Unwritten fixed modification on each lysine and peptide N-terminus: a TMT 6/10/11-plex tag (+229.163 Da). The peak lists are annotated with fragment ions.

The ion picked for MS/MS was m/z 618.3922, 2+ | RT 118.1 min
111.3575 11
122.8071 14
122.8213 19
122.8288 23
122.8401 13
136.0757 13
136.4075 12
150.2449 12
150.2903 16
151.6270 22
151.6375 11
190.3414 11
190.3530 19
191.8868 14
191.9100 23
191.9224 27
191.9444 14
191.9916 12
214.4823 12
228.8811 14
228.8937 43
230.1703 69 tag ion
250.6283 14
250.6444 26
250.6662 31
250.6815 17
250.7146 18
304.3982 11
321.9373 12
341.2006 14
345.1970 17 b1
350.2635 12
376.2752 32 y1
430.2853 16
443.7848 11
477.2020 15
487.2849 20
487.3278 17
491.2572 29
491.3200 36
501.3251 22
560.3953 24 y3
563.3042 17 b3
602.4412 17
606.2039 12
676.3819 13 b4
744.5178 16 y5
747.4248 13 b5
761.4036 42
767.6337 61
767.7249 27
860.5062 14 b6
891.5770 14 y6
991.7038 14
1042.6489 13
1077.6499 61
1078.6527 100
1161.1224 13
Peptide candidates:
1) DFALALK: high, 90%
PTMs: only the fixed ones | Precursor mass error: +0.6 ppm | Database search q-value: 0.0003 | Measured neutral mass: 1234.770 Da | Order taken from the database: none

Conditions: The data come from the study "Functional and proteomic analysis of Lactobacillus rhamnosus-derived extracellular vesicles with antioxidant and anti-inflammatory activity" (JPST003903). Sample species: Lacticaseibacillus rhamnosus. Recorded for this sample: strain: BS-Pro-8 (KCTC 15876BP); material: bacterial vesicles (extracellular vesicles and cell-derived vesicles, pooled); method: TMT 6-plex, nano-LC C18, Orbitrap Exploris 480; tmt channels: extracellular vesicles and cell-derived vesicles. The peptides result from digestion with trypsin. Fragmentation was carried out by HCD.